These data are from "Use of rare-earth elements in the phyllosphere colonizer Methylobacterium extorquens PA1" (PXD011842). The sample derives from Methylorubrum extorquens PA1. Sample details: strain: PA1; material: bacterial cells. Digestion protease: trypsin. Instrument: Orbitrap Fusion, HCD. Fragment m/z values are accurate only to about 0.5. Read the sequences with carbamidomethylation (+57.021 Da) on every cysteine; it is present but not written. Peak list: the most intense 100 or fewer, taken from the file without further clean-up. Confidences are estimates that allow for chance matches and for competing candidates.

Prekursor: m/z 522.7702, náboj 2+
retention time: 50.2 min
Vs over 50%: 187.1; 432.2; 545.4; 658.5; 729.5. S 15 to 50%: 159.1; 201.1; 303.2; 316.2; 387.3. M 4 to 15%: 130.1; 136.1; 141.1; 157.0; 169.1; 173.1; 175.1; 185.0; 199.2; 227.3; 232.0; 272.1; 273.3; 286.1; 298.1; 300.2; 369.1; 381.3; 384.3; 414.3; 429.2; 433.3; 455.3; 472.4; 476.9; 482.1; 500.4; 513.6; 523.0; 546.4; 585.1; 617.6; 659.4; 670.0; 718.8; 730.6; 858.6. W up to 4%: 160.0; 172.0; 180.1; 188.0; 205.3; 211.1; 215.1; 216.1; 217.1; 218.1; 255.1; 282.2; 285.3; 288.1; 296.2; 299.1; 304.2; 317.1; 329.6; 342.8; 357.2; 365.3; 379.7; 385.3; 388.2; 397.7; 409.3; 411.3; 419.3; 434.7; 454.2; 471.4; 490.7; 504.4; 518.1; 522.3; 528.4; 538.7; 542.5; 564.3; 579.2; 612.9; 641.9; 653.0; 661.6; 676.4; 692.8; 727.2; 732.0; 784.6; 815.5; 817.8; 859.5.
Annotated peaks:
  545.4 y5+
  658.5 y6+
  729.5 y7+
  432.2 y4+
  187.1 b2+
  316.2 b3+
  159.1 a2+
  387.3 b4+
  303.2 y3+
  500.4 b5+
  858.6 y8+
  730.6 y7+ isotope
  659.4 y6+ isotope
  298.1 b3-H2O+
  546.4 y5+ isotope
  433.3 y4+ isotope
  369.1 b4-H2O+
  175.1 y1+
  169.1 b2-H2O+
  288.1 a3+
  859.5 y8+ isotope
  388.2 b4+ isotope
  215.1 y2-NH3+
  285.3 y3-H2O+
First choice: DAEALIEAGR
Reliability: high, 99%
Mods: none
Theoretical neutral mass: 1043.5247 Da
Precursor error: +1.1 ppm
Cleavages seen: 7 of 9
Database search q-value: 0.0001
Stretches of unproven order: D1-A2, A8-G9